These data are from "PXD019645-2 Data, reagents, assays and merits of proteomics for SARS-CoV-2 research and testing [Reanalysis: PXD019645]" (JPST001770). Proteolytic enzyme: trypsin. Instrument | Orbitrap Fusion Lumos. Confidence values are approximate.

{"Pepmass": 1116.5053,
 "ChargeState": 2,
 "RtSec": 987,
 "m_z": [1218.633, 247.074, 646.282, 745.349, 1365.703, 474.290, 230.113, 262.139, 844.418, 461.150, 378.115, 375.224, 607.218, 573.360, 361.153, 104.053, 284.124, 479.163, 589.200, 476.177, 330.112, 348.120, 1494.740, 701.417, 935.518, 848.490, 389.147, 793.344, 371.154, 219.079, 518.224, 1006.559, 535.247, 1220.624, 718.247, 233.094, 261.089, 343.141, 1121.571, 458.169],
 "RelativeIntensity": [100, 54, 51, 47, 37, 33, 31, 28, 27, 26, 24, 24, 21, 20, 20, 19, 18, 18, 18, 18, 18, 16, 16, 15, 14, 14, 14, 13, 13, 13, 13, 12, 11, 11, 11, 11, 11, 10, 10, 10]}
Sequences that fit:
  MDMTQMEFPDASFQVVLDK [0.99]
Mods: none
Calculated monoisotopic mass: 2230.9949 Da
Bond coverage: 16 of 18
Precursor neutral mass: 2230.996 Da
Order taken from the database: M1-D2, D18-K19
Peak labels:
ion	m/z
y2	262.139
y3	375.224
y4	474.290
y5	573.360
y6	701.417
y7	848.490
y8	935.518
y9	1006.559
y10	1121.571
y11	1218.633
y12	1365.703
y13	1494.740
b2	247.074
b3	378.115
b4	479.163
b5	607.218
b4-H2O	461.150
a2	219.079
internal-TQ	230.113
internal-MT	233.094
internal-ME	261.089
internal-PDA	284.124
internal-DMT-H2O	330.112
internal-MTQ-H2O	343.141
internal-DMT	348.120
internal-MTQ	361.153
internal-PDAS	371.154
internal-QME	389.147
internal-DMTQ	476.177
internal-PDASF	518.224
internal-PDASFQ	646.282
immonium M	104.053